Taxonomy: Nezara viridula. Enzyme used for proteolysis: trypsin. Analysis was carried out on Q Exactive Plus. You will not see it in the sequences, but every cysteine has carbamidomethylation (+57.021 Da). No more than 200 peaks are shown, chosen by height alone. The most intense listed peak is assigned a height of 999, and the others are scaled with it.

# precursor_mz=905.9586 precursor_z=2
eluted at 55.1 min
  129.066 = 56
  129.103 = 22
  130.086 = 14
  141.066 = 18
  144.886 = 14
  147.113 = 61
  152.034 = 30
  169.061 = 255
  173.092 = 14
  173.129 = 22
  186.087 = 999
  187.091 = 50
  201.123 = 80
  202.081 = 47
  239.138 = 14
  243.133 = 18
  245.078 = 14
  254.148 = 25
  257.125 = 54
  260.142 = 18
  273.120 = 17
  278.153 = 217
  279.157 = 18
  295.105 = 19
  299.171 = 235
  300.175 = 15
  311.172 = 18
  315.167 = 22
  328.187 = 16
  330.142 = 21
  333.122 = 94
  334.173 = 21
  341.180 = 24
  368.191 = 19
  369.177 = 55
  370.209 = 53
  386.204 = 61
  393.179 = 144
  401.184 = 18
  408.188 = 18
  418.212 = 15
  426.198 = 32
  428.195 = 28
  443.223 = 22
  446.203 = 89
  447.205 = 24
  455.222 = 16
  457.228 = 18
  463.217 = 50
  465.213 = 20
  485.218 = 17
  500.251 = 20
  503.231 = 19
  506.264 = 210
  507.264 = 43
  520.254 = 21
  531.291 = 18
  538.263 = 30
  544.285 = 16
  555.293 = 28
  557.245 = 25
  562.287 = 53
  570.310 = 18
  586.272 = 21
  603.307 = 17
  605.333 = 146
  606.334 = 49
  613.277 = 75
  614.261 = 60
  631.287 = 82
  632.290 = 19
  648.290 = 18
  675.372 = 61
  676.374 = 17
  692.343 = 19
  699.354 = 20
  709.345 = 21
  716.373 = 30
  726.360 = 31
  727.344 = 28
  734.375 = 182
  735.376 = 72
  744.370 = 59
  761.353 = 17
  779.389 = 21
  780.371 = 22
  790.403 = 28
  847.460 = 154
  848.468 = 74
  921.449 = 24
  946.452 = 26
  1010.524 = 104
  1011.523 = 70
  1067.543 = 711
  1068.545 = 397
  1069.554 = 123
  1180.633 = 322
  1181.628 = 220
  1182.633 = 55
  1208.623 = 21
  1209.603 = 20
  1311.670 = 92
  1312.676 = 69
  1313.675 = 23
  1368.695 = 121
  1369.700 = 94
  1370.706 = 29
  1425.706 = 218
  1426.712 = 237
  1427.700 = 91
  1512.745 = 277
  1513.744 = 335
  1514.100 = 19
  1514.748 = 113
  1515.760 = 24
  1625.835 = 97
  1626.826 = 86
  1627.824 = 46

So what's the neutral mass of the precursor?
In daltons, 1809.903, from (m/z − 1.00728) × 2.

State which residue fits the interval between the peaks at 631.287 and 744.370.
A gap of 113.083 fits leucine or isoleucine (L/I), residue mass 113.084.

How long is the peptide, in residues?
17 residues.

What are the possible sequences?
GQLSGGMIGYIEVLDMK
Estimated probability: 99%

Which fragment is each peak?
186.087: b2
1067.543: y9
1068.545: y9 isotope
1513.744: y14 isotope
1180.633: y10
1512.745: y14
169.061: b2-NH3
1426.712: y13 isotope
299.171: b3
1181.628: y10 isotope
1425.706: y13
278.153: y2
506.264: y4
734.375: y6
847.460: y7
605.333: y5
393.179: y3
1069.554: y9 2nd isotope
1368.695: y12
1514.748: y14 2nd isotope
1010.524: y8
1625.835: y15
333.122: internal SGGM
1369.700: y12 isotope
1311.670: y11
1626.826: y15 isotope
631.287: b7
201.123: internal LS
613.277: b7-H2O
848.468: y7 isotope
735.376: y6 isotope
1011.523: y8 isotope
1312.676: y11 isotope
147.113: y1
386.204: b4
614.261: b7-NH3
744.370: b8
1182.633: y10 2nd isotope
369.177: b4-NH3
187.091: b2 isotope
463.217: internal GYIE
606.334: y5 isotope
202.081: internal SGG
1627.824: y15 2nd isotope
507.264: y4 isotope
426.198: b5-NH3
726.360: b8-H2O
716.373: a8
1370.706: y12 2nd isotope
727.344: b8-NH3
946.452: b10-H2O
1515.760: y14 3rd isotope
1313.675: y11 2nd isotope
315.167: internal LSGG
443.223: b5
173.129: internal LS-CO
129.103: y1-H2O
500.251: b6
632.290: b7 isotope
368.191: b4-H2O
260.142: y2-H2O
279.157: y2 isotope
457.228: internal EVLD
243.133: internal IE
328.187: internal VLD
300.175: b3 isotope
130.086: y1-NH3